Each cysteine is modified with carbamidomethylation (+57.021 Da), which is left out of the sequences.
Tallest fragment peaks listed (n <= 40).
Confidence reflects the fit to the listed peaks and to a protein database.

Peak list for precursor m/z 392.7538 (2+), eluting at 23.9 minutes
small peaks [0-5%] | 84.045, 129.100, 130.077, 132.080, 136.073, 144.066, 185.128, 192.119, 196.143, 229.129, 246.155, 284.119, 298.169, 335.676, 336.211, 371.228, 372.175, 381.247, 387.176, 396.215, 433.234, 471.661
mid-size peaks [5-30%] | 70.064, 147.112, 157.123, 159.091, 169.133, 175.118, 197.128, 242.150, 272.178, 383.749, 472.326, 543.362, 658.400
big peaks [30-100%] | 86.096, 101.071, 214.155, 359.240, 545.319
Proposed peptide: LQALLAR
How sure: 70%
Other candidates: QLALAIR (confidence 20%)
Different peptides fit this precursor.
Assigned peaks, assuming the first: imm(Q-NH3) (84.045) | imm(L/I) (86.096) | imm(Q) (101.071) | y1 (175.118) | int(AL) (185.128) | a2 (214.155) | y2-NH3 (229.129) | b2 (242.150) | y2 (246.155) | y6(2+) (336.211) | y3 (359.240) | precursor-H2O(2+) (383.749) | y4 (472.326) | y5 (543.362)

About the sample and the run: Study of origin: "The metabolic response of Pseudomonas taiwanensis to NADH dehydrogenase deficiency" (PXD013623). Taxonomy: Pseudomonas taiwanensis. Conditions of this sample: strain: VLB120; material: cells. Protease: trypsin. Instrument used: 6550 iFunnel Q-TOF LC/MS.